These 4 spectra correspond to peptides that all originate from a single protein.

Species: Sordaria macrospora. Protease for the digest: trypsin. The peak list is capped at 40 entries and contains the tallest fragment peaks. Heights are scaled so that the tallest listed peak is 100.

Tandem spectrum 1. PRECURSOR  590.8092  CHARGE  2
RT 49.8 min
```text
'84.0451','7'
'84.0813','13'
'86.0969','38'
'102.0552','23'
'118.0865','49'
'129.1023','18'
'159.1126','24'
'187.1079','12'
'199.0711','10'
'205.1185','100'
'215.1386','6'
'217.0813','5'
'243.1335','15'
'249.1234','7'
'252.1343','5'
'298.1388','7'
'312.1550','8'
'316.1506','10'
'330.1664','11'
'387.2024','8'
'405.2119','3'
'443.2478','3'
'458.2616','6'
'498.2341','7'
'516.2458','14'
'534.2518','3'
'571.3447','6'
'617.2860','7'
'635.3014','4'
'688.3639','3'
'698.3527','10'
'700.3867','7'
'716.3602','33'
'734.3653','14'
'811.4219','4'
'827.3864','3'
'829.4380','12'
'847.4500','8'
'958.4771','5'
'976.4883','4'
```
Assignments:
118.0865,y1 +V
205.1185,y2 +S
405.2119,b3 +EFK
534.2518,b4 +E
635.3014,b5 +T
734.3653,b6 +V
847.4500,b7 +L
976.4883,b8 +E
187.1079,y2-H2O
316.1506,y3-H2O
387.2024,b3-H2O
516.2458,b4-H2O
617.2860,b5-H2O
716.3602,b6-H2O
829.4380,b7-H2O
958.4771,b8-H2O
102.0552,a1
249.1234,a2
199.0711,int ES-H2O
215.1386,int LE-CO
217.0813,int ES
243.1335,int LE
312.1550,int ETV-H2O
330.1664,int ETV
443.2478,int ETVL
458.2616,int KETV
84.0451,imm. E-H2O
84.0813,imm. K-NH3
86.0969,imm. L/I
Possible peptides:
* EFKETVLESV (confidence 0.99)

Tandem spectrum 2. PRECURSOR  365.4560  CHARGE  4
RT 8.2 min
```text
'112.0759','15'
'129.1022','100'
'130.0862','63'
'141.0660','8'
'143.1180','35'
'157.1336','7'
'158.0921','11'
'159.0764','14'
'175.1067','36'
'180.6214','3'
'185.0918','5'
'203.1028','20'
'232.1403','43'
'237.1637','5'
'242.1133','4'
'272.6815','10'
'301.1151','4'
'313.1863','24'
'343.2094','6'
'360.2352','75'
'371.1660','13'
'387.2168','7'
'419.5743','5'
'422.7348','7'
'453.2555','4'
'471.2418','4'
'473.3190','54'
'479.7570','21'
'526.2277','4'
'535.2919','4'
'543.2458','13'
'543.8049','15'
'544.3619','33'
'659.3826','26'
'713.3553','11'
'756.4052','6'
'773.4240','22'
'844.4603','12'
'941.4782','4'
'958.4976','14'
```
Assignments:
232.1403,y2 +GR
360.2352,y3 +K
180.6214,y3(2+)
473.3190,y4 +L
237.1637,y4(2+)
544.3619,y5 +A
272.6815,y5(2+)
659.3826,y6 +D
773.4240,y7 +N
387.2168,y7(2+)
844.4603,y8 +A
422.7348,y8(2+)
958.4976,y9 +N
479.7570,y9(2+)
543.8049,y10(2+) +K
419.5743,y12(3+) +GL
453.2555,y13(3+) +T
203.1028,b2 +TT
158.0921,y1-NH3
343.2094,y3-NH3
756.4052,y7-NH3
941.4782,y9-NH3
471.2418,y9-NH3(2+)
535.2919,y10-NH3(2+)
185.0918,b2-H2O
242.1133,b3-H2O
175.1067,a2
141.0660,int TG-H2O
159.0764,int TG
301.1151,int AND
Possible peptides:
* TTGLKNANDALKGR (confidence 0.99)

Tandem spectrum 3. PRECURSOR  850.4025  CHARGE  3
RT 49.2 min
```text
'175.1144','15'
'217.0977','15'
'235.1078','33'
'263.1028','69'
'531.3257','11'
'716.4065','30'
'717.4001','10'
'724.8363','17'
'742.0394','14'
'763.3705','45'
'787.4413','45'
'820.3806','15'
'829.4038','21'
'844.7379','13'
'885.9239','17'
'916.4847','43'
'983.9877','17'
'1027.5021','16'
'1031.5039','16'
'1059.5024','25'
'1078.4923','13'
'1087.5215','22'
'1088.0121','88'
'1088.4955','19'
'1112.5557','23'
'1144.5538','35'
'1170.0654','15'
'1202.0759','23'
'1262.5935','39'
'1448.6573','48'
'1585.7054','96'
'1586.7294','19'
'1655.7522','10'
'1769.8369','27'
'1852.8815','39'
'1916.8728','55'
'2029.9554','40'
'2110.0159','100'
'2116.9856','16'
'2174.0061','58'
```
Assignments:
531.3257,y4
716.4065,y6 +GQ
787.4413,y7 +A
916.4847,y8 +E
1031.5039,y9 +D
1262.5935,y12 +SGS
1448.6573,y14 +GE
724.8363,y14(2+)
1585.7054,y15 +H
1769.8369,y17 +AL
1916.8728,y18 +M[Oxidation]
2029.9554,y19 +L
2116.9856,y20 +S
2174.0061,y21 +G
1087.5215,y21(2+)
263.1028,b2 +FD
1852.8815,y18-CH4SO
2110.0159,y21-CH4SO
1078.4923,y21-H2O(2+)
235.1078,a2
Possible peptides:
* FDLGSLM[Oxidation]ALHGESGSDEAGQKVER (confidence 0.99)

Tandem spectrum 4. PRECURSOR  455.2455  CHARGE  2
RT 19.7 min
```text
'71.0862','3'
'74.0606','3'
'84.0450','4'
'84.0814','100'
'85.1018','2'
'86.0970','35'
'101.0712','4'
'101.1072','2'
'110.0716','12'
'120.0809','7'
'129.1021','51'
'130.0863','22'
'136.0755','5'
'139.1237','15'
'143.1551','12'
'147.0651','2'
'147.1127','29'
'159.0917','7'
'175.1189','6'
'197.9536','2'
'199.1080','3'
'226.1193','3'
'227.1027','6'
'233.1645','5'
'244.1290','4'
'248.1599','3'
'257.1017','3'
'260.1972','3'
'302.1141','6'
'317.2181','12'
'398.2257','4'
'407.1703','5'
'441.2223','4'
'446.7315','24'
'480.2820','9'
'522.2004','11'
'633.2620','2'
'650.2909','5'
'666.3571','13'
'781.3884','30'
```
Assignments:
147.1127,y1 +K
260.1972,y2 +I
317.2181,y3 +G
480.2820,y4 +Y
666.3571,y5 +W
781.3884,y6 +D
244.1290,b2 +KD
650.2909,b5 +WYG
129.1021,y1-H2O
130.0863,y1-NH3
226.1193,b2-H2O
227.1027,b2-NH3
633.2620,b5-NH3
101.1072,a1
446.7315,parent-NH3(2+)
302.1141,int DW
407.1703,int WYG
522.2004,int DWYG
84.0814,imm. K-NH3
86.0970,imm. L/I
136.0755,imm. Y
159.0917,imm. W
Possible peptides:
* KDWYGIK (confidence 0.99)

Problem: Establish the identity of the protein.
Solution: Small ribosomal subunit protein eS1 (RPS1, A0A8S8ZXF1).

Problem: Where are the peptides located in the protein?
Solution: KDWYGIK (27-33), TTGLKNANDALKGR (51-64), FDLGSLMALHGESGSDEAGQKVER (223-246), EFKETVLESV (247-256).

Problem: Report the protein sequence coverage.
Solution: Coverage: 55 of 256 residues, 21%.